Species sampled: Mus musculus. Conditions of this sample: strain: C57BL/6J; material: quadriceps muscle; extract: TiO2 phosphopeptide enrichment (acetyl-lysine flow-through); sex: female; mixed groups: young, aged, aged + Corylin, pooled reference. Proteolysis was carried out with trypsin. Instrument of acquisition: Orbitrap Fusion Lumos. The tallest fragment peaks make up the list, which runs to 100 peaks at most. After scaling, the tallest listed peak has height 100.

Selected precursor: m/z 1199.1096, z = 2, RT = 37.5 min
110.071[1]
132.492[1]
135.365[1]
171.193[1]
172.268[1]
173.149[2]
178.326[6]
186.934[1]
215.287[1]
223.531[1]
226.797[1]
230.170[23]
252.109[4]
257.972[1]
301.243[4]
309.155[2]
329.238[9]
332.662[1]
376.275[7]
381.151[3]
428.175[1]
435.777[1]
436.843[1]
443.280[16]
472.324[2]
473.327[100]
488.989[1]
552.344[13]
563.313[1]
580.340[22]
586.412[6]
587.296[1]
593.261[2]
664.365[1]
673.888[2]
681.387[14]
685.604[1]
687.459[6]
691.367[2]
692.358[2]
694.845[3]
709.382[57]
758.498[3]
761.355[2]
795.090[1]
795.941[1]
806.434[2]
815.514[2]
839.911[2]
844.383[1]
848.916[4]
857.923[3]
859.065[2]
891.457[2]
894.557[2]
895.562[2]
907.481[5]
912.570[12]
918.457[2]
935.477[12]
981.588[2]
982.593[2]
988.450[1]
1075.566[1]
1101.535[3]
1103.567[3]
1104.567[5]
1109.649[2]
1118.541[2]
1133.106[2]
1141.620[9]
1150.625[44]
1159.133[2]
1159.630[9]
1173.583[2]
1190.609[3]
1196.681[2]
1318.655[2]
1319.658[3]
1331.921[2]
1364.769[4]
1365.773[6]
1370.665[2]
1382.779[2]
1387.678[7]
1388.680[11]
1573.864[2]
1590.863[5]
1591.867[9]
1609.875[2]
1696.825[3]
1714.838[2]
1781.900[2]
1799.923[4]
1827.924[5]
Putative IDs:
* (+229.16)-VNHEPEPASGAS(+79.97)PGATIPK(+229.16) [99%]
Calculated mass: 2396.2143 Da; Mass error: -4.0 ppm; Share of listed intensity explained: 73%; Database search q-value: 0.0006
Fragment assignments:
- 376.275: y_1
- 473.327: y_2
- 586.412: y_3
- 687.459: y_4
- 758.498: y_5
- 815.514: y_6
- 912.570: y_7
- 329.238: b_1
- 443.280: b_2
- 580.340: b_3
- 709.382: b_4
- 806.434: b_5
- 935.477: b_6
- 1103.567: b_8
- 1190.609: b_9
- 1318.655: b_11
- 894.557: y_7-H2O
- 981.588: y_8-H3PO4
- 1109.649: y_10-H3PO4
- 1196.681: y_11-H3PO4
- 1364.769: y_13-H3PO4
- 1590.863: y_15-H3PO4
- 795.941: y_15-H3PO4^2+
- 563.313: b_3-NH3
- 691.367: b_4-H2O
- 692.358: b_4-NH3
- 918.457: b_6-NH3
- 587.296: b_9-NH3^2+
- 1387.678: b_12-H3PO4
- 301.243: a_1
- 552.344: a_3
- 681.387: a_4
- 907.481: a_6
- 1075.566: a_8
- 252.109: int(NH)
- 381.151: int(NHE)
- 110.071: Imm-H
- 230.170: cleaved tag
- 895.562: y_7-H2O iso1
- 982.593: y_8-H3PO4 iso1
- 1104.567: b_8 iso1
- 1319.658: b_11 iso1
- 1365.773: y_13-H3PO4 iso1
- 1388.680: b_12-H3PO4 iso1
- 1591.867: y_15-H3PO4 iso1